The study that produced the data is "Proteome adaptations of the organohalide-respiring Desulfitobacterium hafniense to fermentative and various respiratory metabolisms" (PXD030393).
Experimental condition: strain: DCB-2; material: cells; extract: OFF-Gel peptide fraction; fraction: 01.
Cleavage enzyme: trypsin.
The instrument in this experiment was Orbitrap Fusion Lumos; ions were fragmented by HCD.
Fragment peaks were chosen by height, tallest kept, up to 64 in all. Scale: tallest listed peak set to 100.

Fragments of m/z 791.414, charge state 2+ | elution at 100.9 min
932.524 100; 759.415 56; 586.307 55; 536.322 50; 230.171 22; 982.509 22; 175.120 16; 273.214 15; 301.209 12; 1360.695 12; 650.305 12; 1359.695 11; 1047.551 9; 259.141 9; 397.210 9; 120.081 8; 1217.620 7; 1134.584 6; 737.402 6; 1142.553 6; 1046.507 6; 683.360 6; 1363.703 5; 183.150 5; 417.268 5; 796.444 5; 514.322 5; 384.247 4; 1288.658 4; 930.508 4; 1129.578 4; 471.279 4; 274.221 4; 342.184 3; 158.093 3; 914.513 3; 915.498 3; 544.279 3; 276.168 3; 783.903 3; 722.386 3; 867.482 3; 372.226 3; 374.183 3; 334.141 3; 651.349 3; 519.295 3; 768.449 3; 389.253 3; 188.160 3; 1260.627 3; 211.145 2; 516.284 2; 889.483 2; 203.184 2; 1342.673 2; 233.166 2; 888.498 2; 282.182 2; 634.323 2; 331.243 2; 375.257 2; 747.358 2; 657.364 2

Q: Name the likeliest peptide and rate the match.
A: [+229.1629]-AM[+15.9949]SDPIADFLTR - very high, 99%

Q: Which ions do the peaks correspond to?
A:
175.12,y1
276.17,y2
389.25,y3
536.32,y4
651.35,y5
722.39,y6
932.52,y8
1047.55,y9
1134.58,y10
301.21,b1
650.31,b4
747.36,b5
1046.51,b8
158.09,y1-NH3
259.14,y2-NH3
372.23,y3-NH3
519.30,y4-NH3
634.32,y5-NH3
914.51,y8-H2O
915.50,y8-NH3
1217.62,y11-CH4SO
384.25,b2-CH4SO
471.28,b3-CH4SO
586.31,b4-CH4SO
683.36,b5-CH4SO
796.44,b6-CH4SO
867.48,b7-CH4SO
982.51,b8-CH4SO
1129.58,b9-CH4SO
1288.66,b10-H2O
273.21,a1
759.42,prec-CH4SO(2+)
183.15,internal PI-CO
211.15,internal PI
282.18,internal PIA
334.14,internal ADF
397.21,internal DPIA
544.28,internal PIADF
657.36,internal PIADFL
120.08,imm(F)
230.17,intact tag

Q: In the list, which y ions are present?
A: y1, y2, y3, y4, y5, y6, y8, y9 and y10.

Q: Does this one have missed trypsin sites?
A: Zero.

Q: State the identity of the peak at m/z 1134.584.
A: Ion y10 is the peak at m/z 1134.584: the last 10 residues (SDPIADFLTR), charge 1+.